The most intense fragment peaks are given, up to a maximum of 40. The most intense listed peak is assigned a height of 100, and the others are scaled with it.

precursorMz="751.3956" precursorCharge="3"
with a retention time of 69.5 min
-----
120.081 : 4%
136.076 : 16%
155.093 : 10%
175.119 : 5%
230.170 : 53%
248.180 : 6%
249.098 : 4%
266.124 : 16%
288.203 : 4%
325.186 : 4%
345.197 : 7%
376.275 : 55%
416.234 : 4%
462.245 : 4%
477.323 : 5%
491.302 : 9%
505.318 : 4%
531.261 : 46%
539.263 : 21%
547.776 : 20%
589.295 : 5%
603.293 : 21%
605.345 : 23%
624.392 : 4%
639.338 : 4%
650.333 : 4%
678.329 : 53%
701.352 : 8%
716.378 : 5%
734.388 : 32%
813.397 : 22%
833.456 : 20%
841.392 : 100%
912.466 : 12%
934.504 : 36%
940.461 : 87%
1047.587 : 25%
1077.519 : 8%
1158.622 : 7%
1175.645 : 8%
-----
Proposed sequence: [TMT6plex]-DADFYVHQLTVENDK[TMT6plex], fairly high, 90%
Modified residues: a TMT 6/10/11-plex tag on the N-terminus and a TMT 6/10/11-plex tag on K15
Calculated monoisotopic mass: 2251.1527 Da
Precursor error: +5.5 ppm
Explained intensity: 90%
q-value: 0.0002
Observed mass: 2251.165 Da
Identified fragments: 841.392 (b5) | 940.461 (b6) | 376.275 (y1) | 230.170 (cleaved tag) | 678.329 (b4) | 531.261 (b3) | 934.504 (y6) | 734.388 (y4) | 1047.587 (y7) | 605.345 (y3) | 813.397 (a5) | 539.263 (b7++) | 603.293 (b8++) | 833.456 (y5) | 136.076 (Y immonium) | 266.124 (internal HQ) | 912.466 (a6) | 491.302 (y2) | 1077.519 (b7) | 1175.645 (y8) | 701.352 (b10-H2O++) | 345.197 (b1) | 1158.622 (y8-NH3) | 716.378 (y4-H2O) | 650.333 (a4) | 120.081 (F immonium) | 416.234 (b2)

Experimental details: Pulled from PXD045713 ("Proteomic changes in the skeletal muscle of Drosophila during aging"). The biological material was derived from Drosophila melanogaster. Enzymatic digestion was performed using trypsin. The mass spectrometer used was Orbitrap Fusion, with HCD as the fragmentation method.